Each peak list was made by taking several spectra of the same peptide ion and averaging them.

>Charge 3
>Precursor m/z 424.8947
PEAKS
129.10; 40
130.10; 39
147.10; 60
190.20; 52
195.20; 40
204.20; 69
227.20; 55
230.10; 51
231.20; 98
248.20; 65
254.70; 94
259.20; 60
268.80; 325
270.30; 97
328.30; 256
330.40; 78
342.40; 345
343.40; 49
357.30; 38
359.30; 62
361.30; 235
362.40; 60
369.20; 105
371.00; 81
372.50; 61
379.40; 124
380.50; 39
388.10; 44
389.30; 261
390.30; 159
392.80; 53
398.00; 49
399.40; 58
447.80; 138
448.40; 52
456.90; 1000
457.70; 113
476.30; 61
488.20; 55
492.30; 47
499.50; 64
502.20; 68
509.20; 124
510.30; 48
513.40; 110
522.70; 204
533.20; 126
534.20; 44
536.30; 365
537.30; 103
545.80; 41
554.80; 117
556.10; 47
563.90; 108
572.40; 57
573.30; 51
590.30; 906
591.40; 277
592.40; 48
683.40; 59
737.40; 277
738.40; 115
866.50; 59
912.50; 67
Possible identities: {"RLHEFGGDITK": "99%"}
Modifications: none
Theoretical neutral mass: 1271.6622 Da
Backbone bonds with an ion: 9 of 10
Species: Escherichia coli
Peaks accounted for: 147.10 (y1); 204.20 (b3²⁺); 231.20 (y2-NH3); 248.20 (y2); 268.80 (b4²⁺); 270.30 (b2); 342.40 (b5²⁺); 361.30 (y3); 362.40 (y3+i); 369.20 (y7²⁺); 371.00 (b6²⁺); 389.30 (b3-H2O); 399.40 (b7²⁺); 447.80 (b8-H2O²⁺); 456.90 (b8²⁺); 476.30 (y4); 502.20 (y9²⁺); 513.40 (b9²⁺); 533.20 (y5); 534.20 (y5+i); 536.30 (b4); 537.30 (b4+i); 554.80 (b10-H2O²⁺); 563.90 (b10²⁺); 590.30 (y6); 591.40 (y6+i); 683.40 (b5); 737.40 (y7); 738.40 (y7+i); 866.50 (y8); 912.50 (b8)

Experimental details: The sample material stems from Escherichia coli. Which fragmentation method? CID. Fragment m/z values are accurate only to about 0.5.